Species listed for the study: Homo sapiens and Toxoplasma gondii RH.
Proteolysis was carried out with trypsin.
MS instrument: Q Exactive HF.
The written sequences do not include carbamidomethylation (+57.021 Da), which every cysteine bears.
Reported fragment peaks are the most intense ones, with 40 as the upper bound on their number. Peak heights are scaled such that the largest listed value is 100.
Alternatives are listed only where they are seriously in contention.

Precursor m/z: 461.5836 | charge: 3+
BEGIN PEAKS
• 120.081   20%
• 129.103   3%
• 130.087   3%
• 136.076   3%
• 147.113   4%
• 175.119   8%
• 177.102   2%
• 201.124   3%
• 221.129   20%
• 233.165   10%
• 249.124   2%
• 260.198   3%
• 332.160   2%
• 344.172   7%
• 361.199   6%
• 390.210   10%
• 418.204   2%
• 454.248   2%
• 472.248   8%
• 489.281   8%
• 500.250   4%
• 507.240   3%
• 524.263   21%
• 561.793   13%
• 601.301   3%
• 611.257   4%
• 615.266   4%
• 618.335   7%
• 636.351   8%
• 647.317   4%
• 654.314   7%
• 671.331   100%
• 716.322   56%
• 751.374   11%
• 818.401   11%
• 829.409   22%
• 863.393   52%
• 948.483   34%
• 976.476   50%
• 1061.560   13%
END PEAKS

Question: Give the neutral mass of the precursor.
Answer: 1381.729 Da, which is the difference m/z − 1.00728 multiplied by 3.

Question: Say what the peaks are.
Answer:
mz,ion
147.113,y1
260.198,y2
561.793,y9++
618.335,y10++
976.476,b8
129.103,y1-H2O
130.087,y1-NH3
233.165,a2
948.483,a8
120.081,Imm-F

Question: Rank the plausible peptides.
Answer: FISELRDDFLK (0.99)

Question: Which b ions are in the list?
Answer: b8.

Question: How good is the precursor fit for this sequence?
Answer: Expected m/z 461.5820; deviation +3.5 ppm.

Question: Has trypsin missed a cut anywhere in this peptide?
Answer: 1 missed: after R6.